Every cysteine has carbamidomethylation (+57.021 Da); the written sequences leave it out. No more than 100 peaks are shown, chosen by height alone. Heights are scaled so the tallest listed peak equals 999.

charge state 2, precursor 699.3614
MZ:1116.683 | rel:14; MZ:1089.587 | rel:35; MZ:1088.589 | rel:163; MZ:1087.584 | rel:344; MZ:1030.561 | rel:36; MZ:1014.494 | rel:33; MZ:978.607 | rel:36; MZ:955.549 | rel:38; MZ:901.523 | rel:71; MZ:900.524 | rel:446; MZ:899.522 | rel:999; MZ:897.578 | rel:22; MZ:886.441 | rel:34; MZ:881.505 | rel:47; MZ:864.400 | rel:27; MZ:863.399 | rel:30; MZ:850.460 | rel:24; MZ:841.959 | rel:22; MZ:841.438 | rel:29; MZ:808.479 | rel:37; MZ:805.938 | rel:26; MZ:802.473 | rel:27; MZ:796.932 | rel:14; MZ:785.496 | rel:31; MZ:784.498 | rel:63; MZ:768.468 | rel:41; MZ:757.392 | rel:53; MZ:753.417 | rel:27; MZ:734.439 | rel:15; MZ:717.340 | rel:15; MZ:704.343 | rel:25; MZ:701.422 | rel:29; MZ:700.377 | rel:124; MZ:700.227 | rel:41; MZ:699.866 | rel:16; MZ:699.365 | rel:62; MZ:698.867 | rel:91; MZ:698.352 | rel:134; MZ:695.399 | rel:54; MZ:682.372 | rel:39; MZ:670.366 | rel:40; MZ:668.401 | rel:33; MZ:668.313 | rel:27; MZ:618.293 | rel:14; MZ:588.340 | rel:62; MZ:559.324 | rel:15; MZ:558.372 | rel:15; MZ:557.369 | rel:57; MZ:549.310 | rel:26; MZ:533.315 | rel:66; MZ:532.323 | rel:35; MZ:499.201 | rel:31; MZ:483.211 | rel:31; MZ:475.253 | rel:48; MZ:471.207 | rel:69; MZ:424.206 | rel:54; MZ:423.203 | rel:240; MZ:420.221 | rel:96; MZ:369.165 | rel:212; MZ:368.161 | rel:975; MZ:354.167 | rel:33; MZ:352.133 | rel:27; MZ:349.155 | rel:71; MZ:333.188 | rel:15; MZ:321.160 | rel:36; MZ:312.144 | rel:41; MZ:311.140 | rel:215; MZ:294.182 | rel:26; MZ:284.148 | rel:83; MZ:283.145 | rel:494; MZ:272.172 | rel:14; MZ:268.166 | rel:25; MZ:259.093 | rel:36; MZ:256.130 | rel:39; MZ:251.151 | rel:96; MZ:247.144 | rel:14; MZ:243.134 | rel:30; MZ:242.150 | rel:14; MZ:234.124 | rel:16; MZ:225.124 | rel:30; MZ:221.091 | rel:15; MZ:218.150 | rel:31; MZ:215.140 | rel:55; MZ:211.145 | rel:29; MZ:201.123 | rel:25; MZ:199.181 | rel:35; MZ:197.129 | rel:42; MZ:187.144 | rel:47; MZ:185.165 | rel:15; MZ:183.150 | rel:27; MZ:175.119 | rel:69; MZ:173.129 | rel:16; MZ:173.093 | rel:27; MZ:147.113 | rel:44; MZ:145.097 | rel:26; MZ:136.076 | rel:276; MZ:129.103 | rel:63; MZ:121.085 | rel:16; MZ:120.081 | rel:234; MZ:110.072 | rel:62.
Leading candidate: FYGMPTILQEAK
Confidence: near certain, 99%
Runners-up: none
Mods: none
Calculated monoisotopic mass: 1396.7061 Da
Error: +1.6 ppm
Matched intensity: 67%
Cleavages seen: 9 of 11
Identified fragments: 147.113 = y_1+ +K, 218.150 = y_2+ +A, 475.253 = y_4+ +QE, 588.340 = y_5+ +L, 701.422 = y_6+ +I, 802.473 = y_7+ +T, 899.522 = y_8+ +P, 1030.561 = y_9+ +M, 1087.584 = y_10+ +G, 311.140 = b_2+ +FY, 368.161 = b_3+ +G, 499.201 = b_4+ +M, 129.103 = y_1-H2O+, 201.123 = y_2-NH3+, 881.505 = y_8-H2O+, 283.145 = a_2+, 471.207 = a_4+, 699.365 = parent++, 187.144 = internal TI-CO, 197.129 = internal TI-H2O, 215.140 = internal TI, 221.091 = internal YG, 242.150 = internal LQ, 352.133 = internal YGM, 120.081 = immonium F, 136.076 = immonium Y, 121.085 = immonium F isotope, 284.148 = a_2+ isotope, 312.144 = b_2+ isotope, 369.165 = b_3+ isotope, 699.866 = parent++ isotope, 900.524 = y_8+ isotope, 901.523 = y_8+ 2nd isotope, 1088.589 = y_10+ isotope, 1089.587 = y_10+ 2nd isotope
Likely also present: LHGLQAILVHEASGTTAITATATGYQESHLSSAR, charge 5, m/z 699.17; its peaks: 175.119 = y_1+, 251.151 = b_2+, 333.188 = y_3+, 420.221 = y_4+, 670.366 = y_6+, 757.392 = y_7+, 886.441 = y_8+, 1014.494 = y_9+

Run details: Species sampled: Homo sapiens. The proteins were cleaved with trypsin. The data were collected using HCD fragmentation.